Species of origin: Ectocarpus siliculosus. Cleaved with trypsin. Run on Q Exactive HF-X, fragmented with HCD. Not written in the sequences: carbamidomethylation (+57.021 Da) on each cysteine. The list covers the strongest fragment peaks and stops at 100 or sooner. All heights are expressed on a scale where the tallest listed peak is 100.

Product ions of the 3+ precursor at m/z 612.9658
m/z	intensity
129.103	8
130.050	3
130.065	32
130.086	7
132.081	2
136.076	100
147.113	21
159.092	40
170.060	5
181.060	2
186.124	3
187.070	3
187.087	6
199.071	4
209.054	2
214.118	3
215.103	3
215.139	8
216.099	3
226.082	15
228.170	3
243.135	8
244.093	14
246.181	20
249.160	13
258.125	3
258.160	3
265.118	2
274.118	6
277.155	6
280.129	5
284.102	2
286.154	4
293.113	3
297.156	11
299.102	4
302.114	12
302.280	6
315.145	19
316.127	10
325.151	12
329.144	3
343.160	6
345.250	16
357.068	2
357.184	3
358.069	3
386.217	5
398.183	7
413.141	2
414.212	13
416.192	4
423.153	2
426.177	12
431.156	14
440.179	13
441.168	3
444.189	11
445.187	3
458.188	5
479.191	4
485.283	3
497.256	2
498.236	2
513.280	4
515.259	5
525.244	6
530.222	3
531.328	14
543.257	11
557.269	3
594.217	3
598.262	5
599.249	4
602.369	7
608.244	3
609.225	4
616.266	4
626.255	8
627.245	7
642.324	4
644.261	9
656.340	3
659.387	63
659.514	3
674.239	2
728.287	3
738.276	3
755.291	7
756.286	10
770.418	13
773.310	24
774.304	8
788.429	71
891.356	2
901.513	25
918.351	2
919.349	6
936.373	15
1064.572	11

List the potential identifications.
{"ENVDWEYLEGAWVVK": 0.99}

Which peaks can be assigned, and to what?
129.10 = y1-H2O; 130.09 = y1-NH3; 136.08 = Imm-Y; 147.11 = y1; 159.09 = Imm-W; 186.12 = int. NV-CO; 187.07 = int. EG; 214.12 = int. NV; 215.10 = int. VD; 215.14 = int. LE-CO; 216.10 = a2; 226.08 = b2-H2O; 228.17 = y2-H2O; 243.14 = int. LE; 244.09 = b2; 246.18 = y2; 249.16 = int. YL-CO; 258.13 = int. AW; 258.16 = int. WV-CO; 265.12 = int. EY-CO; 274.12 = int. DW-CO; 277.16 = int. YL; 286.15 = int. WV; 293.11 = int. EY; 302.11 = int. DW; 315.15 = int. GAW; 316.13 = int. WE; 325.15 = b3-H2O; 329.14 = int. NVD; 343.16 = b3; 345.25 = y3; 414.21 = int. GAWV; 431.16 = int. DWE; 440.18 = b4-H2O; 444.19 = int. EGAW; 458.19 = b4; 479.19 = int. WEY; 530.22 = int. VDWE; 531.33 = y4; 594.22 = int. DWEY; 602.37 = y5; 626.26 = b5-H2O; 627.25 = b5-NH3; 644.26 = b5; 659.39 = y6; 756.29 = b6-NH3; 770.42 = y7-H2O; 773.31 = b6; 788.43 = y7; 901.51 = y8; 919.35 = b7-NH3; 936.37 = b7; 1064.57 = y9

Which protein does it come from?
Adhesin domain-containing protein (Esi_0024_0144, D8LJ91), residues 256 to 270.

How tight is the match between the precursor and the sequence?
A theoretical m/z of 612.9649 puts the error at +1.4 ppm.

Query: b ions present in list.
b2, b3, b4, b5, b6 and b7.

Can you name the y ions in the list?
y1, y2, y3, y4, y5, y6, y7, y8 and y9.